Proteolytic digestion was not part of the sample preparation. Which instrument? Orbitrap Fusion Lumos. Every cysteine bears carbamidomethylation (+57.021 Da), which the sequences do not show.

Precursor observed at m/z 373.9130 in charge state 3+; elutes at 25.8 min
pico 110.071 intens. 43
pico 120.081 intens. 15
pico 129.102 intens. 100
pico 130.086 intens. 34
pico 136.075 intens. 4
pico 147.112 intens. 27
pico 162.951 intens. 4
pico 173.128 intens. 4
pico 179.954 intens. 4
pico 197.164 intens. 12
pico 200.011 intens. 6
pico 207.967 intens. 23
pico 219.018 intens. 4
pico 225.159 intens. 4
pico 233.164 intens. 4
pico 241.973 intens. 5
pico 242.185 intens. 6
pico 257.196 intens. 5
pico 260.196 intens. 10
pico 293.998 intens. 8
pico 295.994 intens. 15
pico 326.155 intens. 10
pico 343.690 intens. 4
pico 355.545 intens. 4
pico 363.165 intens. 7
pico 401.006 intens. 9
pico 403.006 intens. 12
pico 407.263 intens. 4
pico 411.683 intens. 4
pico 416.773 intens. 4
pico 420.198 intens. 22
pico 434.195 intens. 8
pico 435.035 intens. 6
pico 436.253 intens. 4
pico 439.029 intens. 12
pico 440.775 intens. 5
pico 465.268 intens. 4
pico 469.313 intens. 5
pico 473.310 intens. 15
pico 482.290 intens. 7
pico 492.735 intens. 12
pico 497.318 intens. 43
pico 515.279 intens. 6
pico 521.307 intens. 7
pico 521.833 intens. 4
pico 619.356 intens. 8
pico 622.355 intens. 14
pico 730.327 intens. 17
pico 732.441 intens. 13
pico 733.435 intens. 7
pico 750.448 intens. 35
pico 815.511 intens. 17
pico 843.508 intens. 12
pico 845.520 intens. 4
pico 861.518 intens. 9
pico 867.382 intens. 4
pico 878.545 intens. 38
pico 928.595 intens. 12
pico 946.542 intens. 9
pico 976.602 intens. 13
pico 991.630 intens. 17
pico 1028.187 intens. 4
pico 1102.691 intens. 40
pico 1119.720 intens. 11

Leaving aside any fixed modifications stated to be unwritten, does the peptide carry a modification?
None.

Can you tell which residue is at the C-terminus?
Lysine, i.e. K.

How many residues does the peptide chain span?
9 amino acid residues.

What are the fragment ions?
mz,ion
120.081,immonium F
129.102,y1-18
130.086,y1-17
147.112,y1
225.159,b2-17
242.185,b2
260.196,y2
363.165,int(TNF)
407.263,y3
521.307,y4
622.355,y5
732.441,y6-18
750.448,y6
843.508,b7-17
861.518,y7-17
878.545,y7
991.630,y8
1119.720,precursor

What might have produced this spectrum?
KIKKTNFLK - 99%

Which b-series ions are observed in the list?
b2.

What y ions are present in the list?
y1, y2, y3, y4, y5, y6, y7 and y8.

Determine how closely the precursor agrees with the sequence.
By calculation the m/z is 373.9131, which means an error of -0.4 ppm.